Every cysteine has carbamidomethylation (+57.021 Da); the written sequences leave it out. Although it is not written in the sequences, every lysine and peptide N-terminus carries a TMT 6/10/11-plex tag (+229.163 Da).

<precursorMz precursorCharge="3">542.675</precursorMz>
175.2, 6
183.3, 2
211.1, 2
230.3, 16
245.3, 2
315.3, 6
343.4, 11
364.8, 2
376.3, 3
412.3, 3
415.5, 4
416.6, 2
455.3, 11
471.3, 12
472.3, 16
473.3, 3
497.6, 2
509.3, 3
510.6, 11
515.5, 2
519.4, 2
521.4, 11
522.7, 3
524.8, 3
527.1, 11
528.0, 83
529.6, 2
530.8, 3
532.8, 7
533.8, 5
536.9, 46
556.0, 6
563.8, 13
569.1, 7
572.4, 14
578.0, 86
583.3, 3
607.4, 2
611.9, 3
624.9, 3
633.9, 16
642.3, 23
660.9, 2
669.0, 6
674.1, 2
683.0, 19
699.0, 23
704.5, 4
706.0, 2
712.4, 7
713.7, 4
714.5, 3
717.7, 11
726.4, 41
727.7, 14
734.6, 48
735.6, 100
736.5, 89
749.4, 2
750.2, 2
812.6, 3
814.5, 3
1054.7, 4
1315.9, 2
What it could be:
* LQTPQKPISR (prob. 0.99)
Modified residues: only the fixed ones | Elemental formula: C67[13C]8H130N18[15N]2O19 | Calculated mass: 1625.0030 Da | Intensity explained: 48% | Bond coverage: 7 of 9 | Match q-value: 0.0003 | Source protein: DNA-directed RNA polymerase (PAPYR_10498, A0ABQ8U5V8) | Residues: 158-167 | Order taken from the database: P4-Q5, P7-I8
Peak identities:
175.2, 6 [y1]
183.3, 2 [?]
211.1, 2 [?]
230.3, 16 [?]
245.3, 2 [?]
315.3, 6 [a1]
343.4, 11 [b1]
364.8, 2 [?]
376.3, 3 [?]
412.3, 3 [?]
415.5, 4 [y5 2+]
416.6, 2 [?]
455.3, 11 [y4-NH3]
471.3, 12 [b2]
472.3, 16 [y4]
473.3, 3 [y4 isotope]
497.6, 2 [?]
509.3, 3 [?]
510.6, 11 [?]
515.5, 2 [?]
519.4, 2 [?]
521.4, 11 [?]
522.7, 3 [?]
524.8, 3 [?]
527.1, 11 [?]
528.0, 83 [y7 2+]
529.6, 2 [?]
530.8, 3 [?]
532.8, 7 [?]
533.8, 5 [?]
536.9, 46 [prec-H2O 3+]
556.0, 6 [?]
563.8, 13 [?]
569.1, 7 [?]
572.4, 14 [b3]
578.0, 86 [b6 2+]
583.3, 3 [?]
607.4, 2 [?]
611.9, 3 [?]
624.9, 3 [?]
633.9, 16 [y9-NH3 2+ or y9-H2O 2+]
642.3, 23 [y9 2+]
660.9, 2 [?]
669.0, 6 [?]
674.1, 2 [?]
683.0, 19 [b8 2+]
699.0, 23 [?]
704.5, 4 [?]
706.0, 2 [?]
712.4, 7 [?]
713.7, 4 [?]
714.5, 3 [?]
717.7, 11 [b9-H2O 2+]
726.4, 41 [b9 2+]
727.7, 14 [?]
734.6, 48 [?]
735.6, 100 [?]
736.5, 89 [?]
749.4, 2 [?]
750.2, 2 [?]
812.6, 3 [y5-NH3]
814.5, 3 [?]
1054.7, 4 [y7]
1315.9, 2 [?]

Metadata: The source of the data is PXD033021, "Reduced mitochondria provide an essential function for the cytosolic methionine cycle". The sample material stems from Paratrimastix pyriformis. Sample conditions: material: cells; tmt channels: differential centrifugation subcellular fractions (LOPIT). The proteins were cleaved with trypsin. The mass spectrometer used was Orbitrap Fusion, with CID as the fragmentation method. Fragment tolerance: 0.5 m/z.